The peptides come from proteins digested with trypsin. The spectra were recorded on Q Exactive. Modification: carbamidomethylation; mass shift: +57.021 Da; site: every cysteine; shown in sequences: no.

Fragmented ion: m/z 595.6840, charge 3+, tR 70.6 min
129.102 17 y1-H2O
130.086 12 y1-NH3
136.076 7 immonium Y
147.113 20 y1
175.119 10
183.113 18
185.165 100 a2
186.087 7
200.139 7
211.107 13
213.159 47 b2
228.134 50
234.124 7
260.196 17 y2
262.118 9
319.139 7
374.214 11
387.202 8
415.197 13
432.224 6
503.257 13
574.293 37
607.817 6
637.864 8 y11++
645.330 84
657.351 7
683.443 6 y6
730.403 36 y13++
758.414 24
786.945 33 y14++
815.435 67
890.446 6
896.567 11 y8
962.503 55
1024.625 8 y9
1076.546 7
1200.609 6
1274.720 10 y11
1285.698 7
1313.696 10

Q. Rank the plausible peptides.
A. IVIGQSYQGRPLNVLK
Estimated probability: 99%

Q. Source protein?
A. Carboxypeptidase A1 (cpa5, A0A8C4HYF2), residues 149 to 164.

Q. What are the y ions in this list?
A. y1, y2, y6, y8, y9, y11, y13 and y14.

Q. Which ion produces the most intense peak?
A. The signal at m/z 185.165 is annotated a2: the first 2 residues (IV), charge 1+, minus CO.

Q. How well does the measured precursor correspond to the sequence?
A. The computed m/z is 595.6842; the error is therefore -0.4 ppm.